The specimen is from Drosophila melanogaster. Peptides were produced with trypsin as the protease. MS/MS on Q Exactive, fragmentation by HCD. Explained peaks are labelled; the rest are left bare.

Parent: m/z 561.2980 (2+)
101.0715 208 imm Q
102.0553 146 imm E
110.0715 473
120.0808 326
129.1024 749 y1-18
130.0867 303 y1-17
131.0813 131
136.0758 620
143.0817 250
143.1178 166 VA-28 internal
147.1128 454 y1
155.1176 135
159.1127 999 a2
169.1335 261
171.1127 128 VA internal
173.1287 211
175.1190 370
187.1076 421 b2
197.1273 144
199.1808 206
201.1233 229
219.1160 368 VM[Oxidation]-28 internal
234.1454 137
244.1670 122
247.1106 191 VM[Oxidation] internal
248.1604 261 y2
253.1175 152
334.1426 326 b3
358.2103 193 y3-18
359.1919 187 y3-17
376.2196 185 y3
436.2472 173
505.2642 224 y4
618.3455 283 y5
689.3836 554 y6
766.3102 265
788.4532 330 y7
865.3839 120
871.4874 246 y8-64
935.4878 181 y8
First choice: SVM[Oxidation]VALEQTK - secure, 99%
Molecular formula: C47H84N12O17S
Theoretical neutral mass: 1120.5798 Da
Bond coverage: 8 of 9
Species: Drosophila melanogaster
Precursor neutral mass: 1120.581 Da
Residues the ladder does not order: S1-V2